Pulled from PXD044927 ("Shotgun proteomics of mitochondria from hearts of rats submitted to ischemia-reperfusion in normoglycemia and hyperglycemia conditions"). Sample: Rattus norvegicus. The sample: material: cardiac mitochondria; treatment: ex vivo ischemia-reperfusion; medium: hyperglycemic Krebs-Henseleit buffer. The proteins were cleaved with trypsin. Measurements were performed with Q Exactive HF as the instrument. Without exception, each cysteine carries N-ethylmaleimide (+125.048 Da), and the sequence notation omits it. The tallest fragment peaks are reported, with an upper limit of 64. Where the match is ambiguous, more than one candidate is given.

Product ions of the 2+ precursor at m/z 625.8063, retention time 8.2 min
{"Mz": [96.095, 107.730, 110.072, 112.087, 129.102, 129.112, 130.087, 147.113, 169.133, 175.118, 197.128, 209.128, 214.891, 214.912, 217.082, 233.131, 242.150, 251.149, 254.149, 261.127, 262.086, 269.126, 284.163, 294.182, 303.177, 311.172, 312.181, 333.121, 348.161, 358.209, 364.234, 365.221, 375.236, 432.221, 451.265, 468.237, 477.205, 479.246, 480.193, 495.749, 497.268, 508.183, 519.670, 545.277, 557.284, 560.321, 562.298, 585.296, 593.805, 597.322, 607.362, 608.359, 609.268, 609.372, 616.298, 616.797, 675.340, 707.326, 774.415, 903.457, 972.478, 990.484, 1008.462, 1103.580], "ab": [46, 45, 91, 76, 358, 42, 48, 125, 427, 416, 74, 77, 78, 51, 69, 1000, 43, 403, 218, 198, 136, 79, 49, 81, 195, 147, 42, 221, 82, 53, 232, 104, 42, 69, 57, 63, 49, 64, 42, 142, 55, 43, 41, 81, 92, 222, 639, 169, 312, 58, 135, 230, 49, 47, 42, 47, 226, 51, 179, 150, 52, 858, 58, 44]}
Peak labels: 175.118 y1, 303.177 y2, 432.221 y3, 560.321 y4, 675.340 y5, 774.415 y6, 903.457 y7, 990.484 y8, 495.749 y8++, 1103.580 y9, 261.127 b2, 348.161 b3, 477.205 b4, 972.478 y8-H2O, 197.128 b2-CH4SO, 284.163 b3-CH4SO, 233.131 a2, 593.805 precursor-CH4SO++, 616.797 precursor-H2O++, 217.082 SE internal, 112.087 R-NH3 immonium
Match: M[Oxidation]ISEVDKEQR (prob. 99%)
Molecular formula: C50H87N15O20S
Theoretical neutral mass: 1249.5973 Da
Precursor mass error: +0.6 ppm
Species: Rattus norvegicus
Neutral mass: 1249.598 Da
Residues whose order the peaks leave open: none